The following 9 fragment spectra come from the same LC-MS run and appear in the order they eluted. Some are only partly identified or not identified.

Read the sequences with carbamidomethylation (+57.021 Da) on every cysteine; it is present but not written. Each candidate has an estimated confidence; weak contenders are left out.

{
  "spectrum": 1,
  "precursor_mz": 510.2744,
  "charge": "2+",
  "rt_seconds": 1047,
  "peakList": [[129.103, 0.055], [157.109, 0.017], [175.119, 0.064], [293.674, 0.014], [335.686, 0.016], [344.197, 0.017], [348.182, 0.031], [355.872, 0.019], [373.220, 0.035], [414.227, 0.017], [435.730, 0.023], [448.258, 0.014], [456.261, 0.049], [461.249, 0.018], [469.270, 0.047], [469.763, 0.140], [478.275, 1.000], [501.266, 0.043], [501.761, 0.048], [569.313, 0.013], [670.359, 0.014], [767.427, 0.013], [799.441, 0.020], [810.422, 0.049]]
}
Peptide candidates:
1. KGM[Oxidation]TGRPTR (90%)
Modified residues: oxidation on M3; Bond coverage: 4 of 8; Observed mass: 1018.534 Da
What each peak is:
y1	175.119
y3	373.220
y5^2+	293.674
y6^2+	344.197
y1-H2O	157.109
y5-NH3	569.313
y6-NH3	670.359
y6-NH3^2+	335.686
p-CH4SO^2+	478.275
p-H2O^2+	501.266
p-NH3^2+	501.761

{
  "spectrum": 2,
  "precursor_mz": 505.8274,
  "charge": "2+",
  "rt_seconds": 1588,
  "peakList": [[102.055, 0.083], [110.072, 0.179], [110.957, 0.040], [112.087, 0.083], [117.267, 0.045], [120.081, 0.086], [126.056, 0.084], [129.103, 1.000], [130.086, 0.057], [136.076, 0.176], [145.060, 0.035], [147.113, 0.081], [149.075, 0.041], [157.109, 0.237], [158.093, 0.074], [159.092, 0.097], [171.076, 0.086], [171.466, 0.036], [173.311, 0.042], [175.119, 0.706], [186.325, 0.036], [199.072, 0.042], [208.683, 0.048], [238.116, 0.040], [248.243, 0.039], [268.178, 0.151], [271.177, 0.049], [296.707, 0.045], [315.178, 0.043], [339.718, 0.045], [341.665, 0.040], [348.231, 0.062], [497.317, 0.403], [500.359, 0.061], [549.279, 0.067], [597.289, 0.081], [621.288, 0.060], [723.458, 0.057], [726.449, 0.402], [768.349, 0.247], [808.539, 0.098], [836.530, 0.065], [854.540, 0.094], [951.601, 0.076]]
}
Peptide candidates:
1. RKPELVLR (99%)
Modified residues: none; Bond coverage: 5 of 7; Observed mass: 1009.640 Da
What each peak is:
y1	175.119
y4	500.359
y6	726.449
y7	854.540
b6	723.458
b7	836.530
y1-H2O	157.109
y1-NH3	158.093
y2-NH3	271.177
b2-NH3	268.178
a7	808.539
p-NH3^2+	497.317
imm. E	102.055
imm. R-NH3	112.087

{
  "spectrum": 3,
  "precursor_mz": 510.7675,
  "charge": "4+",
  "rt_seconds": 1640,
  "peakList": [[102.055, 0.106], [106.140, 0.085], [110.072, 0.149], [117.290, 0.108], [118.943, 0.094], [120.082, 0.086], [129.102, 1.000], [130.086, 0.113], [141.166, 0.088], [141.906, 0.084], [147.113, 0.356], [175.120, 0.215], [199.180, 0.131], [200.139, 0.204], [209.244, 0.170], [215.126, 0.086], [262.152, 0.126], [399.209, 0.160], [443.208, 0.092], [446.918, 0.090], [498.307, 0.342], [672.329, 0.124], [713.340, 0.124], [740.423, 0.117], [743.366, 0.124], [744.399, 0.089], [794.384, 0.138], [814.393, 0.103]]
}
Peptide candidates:
1. RVLELEKDTAATGEQHSR (90%)
Modified residues: none; Bond coverage: 8 of 17; Observed mass: 2039.041 Da
What each peak is:
y1	175.120
y2	262.152
y3	399.209
y6	713.340
y7	814.393
y8^2+	443.208
b4	498.307
b6	740.423
imm. E	102.055
imm. H	110.072

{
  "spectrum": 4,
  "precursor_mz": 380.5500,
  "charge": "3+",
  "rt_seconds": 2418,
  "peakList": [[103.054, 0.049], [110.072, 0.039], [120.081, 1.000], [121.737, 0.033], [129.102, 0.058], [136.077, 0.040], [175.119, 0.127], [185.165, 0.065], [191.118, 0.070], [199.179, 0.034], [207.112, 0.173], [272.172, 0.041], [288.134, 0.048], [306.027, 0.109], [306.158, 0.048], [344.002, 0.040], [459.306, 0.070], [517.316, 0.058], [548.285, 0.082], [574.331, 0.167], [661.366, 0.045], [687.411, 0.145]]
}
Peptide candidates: unassigned
Observed mass: 1138.628 Da

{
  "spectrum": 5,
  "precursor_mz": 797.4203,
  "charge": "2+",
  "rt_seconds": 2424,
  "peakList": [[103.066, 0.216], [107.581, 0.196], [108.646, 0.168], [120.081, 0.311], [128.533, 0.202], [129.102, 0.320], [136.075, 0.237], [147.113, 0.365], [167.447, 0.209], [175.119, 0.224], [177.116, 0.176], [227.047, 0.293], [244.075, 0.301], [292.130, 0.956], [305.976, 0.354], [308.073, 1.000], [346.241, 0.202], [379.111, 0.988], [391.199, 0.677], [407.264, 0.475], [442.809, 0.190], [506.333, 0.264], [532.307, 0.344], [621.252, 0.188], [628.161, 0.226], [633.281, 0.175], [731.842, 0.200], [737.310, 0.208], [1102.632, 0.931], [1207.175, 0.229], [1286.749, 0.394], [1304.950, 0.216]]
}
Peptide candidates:
1. CM[Oxidation]ALSTAVLVGEAKK (90%)
Modified residues: oxidation on M2; Bond coverage: 6 of 14; Observed mass: 1592.826 Da
What each peak is:
y1	147.113
y3	346.241
y5	532.307
y11	1102.632
y13	1286.749
b2	308.073
b3	379.111
y1-H2O	129.102
b2-CH4SO	244.075

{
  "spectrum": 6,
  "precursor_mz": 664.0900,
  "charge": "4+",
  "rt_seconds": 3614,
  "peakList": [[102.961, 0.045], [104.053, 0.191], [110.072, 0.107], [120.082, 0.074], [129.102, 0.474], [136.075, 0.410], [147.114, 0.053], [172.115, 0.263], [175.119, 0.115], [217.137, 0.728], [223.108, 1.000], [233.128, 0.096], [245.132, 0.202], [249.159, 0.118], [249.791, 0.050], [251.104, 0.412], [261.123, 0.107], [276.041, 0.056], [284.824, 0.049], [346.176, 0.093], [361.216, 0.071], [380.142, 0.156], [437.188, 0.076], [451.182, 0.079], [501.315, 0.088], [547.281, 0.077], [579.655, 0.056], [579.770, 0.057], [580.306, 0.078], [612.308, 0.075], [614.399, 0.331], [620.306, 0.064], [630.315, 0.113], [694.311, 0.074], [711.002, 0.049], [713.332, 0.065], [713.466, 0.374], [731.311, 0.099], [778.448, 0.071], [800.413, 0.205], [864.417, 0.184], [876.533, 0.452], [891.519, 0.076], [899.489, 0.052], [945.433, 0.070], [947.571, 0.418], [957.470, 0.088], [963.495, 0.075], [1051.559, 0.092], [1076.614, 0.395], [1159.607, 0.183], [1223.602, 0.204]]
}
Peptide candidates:
1. MLTPAFHYDILKPYVGLM[Oxidation]ADSVR (90%)
Modified residues: oxidation on M18; Bond coverage: 9 of 22; Observed mass: 2652.331 Da
What each peak is:
y1	175.119
y3	361.216
y5	547.281
y6	694.311
y8	864.417
y9	963.495
y11	1223.602
y11^2+	612.308
b2	245.132
b3	346.176
y6-CH4SO	630.315
y9-CH4SO	899.489
y11-CH4SO	1159.607
y11-CH4SO^2+	580.306
a2	217.137
int(PAFHYD)	731.311
imm. M	104.053
imm. H	110.072
imm. F	120.082
imm. Y	136.075
Likely also present: SYEAYVLNIVR, charge 2, m/z 663.86; its peaks: b3 380.142, b4 451.182, y4 501.315, y5 614.399, y6 713.466

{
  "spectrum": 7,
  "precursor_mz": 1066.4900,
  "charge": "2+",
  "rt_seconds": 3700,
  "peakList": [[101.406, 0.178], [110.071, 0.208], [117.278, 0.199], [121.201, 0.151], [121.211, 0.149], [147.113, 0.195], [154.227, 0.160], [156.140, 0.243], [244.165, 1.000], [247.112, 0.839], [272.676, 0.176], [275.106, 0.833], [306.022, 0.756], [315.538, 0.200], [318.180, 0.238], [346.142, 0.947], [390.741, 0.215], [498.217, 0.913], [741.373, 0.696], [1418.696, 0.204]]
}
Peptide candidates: unidentified
Observed mass: 2130.965 Da

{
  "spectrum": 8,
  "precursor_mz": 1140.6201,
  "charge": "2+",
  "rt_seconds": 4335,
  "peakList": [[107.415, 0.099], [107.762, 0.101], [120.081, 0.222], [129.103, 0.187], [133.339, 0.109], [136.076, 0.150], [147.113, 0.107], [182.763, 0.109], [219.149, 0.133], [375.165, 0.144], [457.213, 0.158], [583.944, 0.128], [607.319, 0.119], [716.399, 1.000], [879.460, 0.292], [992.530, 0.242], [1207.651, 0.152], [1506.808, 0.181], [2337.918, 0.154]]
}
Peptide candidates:
1. FVAGSLAGATAQTIIYPMEVLK (60%)
2. other (40%)
Observed mass: 2279.226 Da
What each peak is:
y1	147.113
y6	716.399
y7	879.460
y8	992.530
y13	1506.808
y1-H2O	129.103
a2	219.149
imm. F	120.081
imm. Y	136.076

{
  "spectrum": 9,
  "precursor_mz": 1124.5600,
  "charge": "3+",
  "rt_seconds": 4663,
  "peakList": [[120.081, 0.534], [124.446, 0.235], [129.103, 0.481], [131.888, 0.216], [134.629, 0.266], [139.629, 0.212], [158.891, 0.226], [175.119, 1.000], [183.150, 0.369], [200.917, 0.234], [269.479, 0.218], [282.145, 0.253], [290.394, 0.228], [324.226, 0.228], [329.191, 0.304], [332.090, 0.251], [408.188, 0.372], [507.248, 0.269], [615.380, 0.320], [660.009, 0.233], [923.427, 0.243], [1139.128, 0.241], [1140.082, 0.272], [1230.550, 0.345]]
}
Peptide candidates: no peptide assigned
Observed mass: 3370.658 Da

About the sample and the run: Derived from Homo sapiens. The study asks whether proteolytic degradation of podocyte cytoskeletal proteins in kidneys donated after brain death relates to post-transplant graft dysfunction. Pooled donor kidney biopsies from suboptimal and good outcome groups were separated by SDS-PAGE, and gel lanes were cut into slices for protein topography and migration analysis (PROTOMAP). Each pool was run in two aliquot lanes. Experimental condition: run type: fraction series; material: kidney cortex biopsy, pooled; fraction: gel slice 13. Proteins were proteolysed with trypsin. Data acquired on Q Exactive HF.